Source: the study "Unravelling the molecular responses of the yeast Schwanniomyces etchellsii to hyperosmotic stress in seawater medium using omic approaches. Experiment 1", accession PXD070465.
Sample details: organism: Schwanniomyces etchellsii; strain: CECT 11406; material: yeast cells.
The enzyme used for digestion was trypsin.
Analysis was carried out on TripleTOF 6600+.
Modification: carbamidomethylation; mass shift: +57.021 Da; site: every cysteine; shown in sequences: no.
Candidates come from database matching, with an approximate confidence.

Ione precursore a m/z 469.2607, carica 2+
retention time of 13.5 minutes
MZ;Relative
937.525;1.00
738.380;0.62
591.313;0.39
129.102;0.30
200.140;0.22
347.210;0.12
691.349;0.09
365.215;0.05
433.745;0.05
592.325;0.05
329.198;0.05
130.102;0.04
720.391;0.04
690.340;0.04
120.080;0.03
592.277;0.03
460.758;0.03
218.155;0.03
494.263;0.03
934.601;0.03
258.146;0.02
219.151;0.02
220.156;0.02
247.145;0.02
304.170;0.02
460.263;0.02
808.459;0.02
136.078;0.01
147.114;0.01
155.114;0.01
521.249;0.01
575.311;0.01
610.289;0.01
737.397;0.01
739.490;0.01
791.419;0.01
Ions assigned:
| m/z | ion |
|---|---|
| 120.080 | imm. F |
| 129.102 | y1-H2O |
| 147.114 | y1 |
| 200.140 | b2 |
| 329.198 | b3-H2O |
| 347.210 | b3 |
| 365.215 | y3 |
| 433.745 | y7++ |
| 460.263 | p-H2O++ |
| 494.263 | y4 |
| 591.313 | y5 |
| 738.380 | y6 |
| 791.419 | b7 |
Proposed sequence: AKFPEFAK
Match probability: 99%
Theoretical neutral mass: 936.5069 Da | Intensity explained: 55% | Bonds covered: 6 of 7 | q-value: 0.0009 | Order taken from the database: F6-A7